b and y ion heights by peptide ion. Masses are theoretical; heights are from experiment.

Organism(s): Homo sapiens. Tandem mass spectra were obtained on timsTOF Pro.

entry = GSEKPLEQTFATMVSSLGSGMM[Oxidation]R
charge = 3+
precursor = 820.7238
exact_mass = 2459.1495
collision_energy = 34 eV
peak_mz	Height	assignment
597.248	65	y5
645.322	76	b12(2+)
654.270	29	y6
710.842	100	b13(2+)
741.378	41	b7
760.377	50	b14(2+)
767.354	44	y7
854.386	67	y8
941.418	40	y9
970.484	46	b9
1040.486	49	y10
1117.552	50	b10
1143.526	46	b22(2+)
1188.589	43	b11
1343.612	41	y13
$$$$

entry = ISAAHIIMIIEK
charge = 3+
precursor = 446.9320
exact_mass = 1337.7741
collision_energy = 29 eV
peak_mz	Height	assignment
276.155	22	y2
389.239	100	y3
480.257	27	b5
498.799	36	y8(2+)
502.324	21	y4
593.341	32	b6
633.364	32	y5
746.448	42	y6
837.465	35	b8
859.532	35	y7
996.591	23	y8
1067.628	18	y9
$$$$

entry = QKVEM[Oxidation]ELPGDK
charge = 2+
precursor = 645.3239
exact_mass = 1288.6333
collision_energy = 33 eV
peak_mz	Height	assignment
257.161	55	b2
319.161	51	y3
356.229	31	b3
416.214	100	y4
805.376	16	y7
874.434	52	b7
934.419	40	y8
1033.487	69	y9
$$$$

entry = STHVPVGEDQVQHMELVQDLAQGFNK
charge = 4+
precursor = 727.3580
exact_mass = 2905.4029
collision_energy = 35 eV
peak_mz	Height	assignment
326.146	58	b3
389.216	45	y7(2+)
408.224	63	y3
425.214	71	b4
446.730	99	y8(2+)
465.246	63	y4
510.759	49	y9(2+)
525.746	89	b10(2+)
593.304	36	y5
621.336	42	b6
639.310	32	b12(2+)
664.341	70	y6
678.357	31	b7
773.359	59	b14(2+)
777.425	68	y7
807.400	5	b8
837.881	30	b15(2+)
892.452	100	y8
894.423	71	b16(2+)
922.427	16	b9
943.957	40	b17(2+)
1020.511	92	y9
1050.485	44	b10
1065.500	21	b19(2+)
1119.579	29	y10
1122.042	56	b20(2+)
1241.605	42	y22(2+)
1277.612	12	b12
1492.746	47	y13
$$$$

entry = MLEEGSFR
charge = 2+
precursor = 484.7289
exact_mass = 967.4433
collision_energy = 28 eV
peak_mz	Height	assignment
322.187	44	y2
466.241	25	y4
595.283	37	y5
724.326	100	y6
837.410	48	y7
$$$$

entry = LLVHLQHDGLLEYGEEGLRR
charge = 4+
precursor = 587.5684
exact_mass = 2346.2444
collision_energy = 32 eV
peak_mz	Height	assignment
478.769	70	b8(2+)
490.251	32	y8(2+)
501.326	28	y4
507.280	49	b9(2+)
576.387	33	b5
611.315	62	y10(2+)
630.368	27	y5
696.367	100	y12(2+)
704.445	36	b6
753.881	46	y13(2+)
886.440	47	y15(2+)
942.982	96	y16(2+)
979.496	45	y8
1013.553	32	b9
$$$$

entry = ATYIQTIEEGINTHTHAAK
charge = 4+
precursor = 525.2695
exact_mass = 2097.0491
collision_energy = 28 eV
peak_mz	Height	assignment
336.155	56	b3
496.767	70	y9(2+)
589.799	100	y11(2+)
654.321	89	y12(2+)
765.400	26	y7
825.416	47	y15(2+)
879.443	37	y8
992.527	50	y9
1178.591	26	y11
$$$$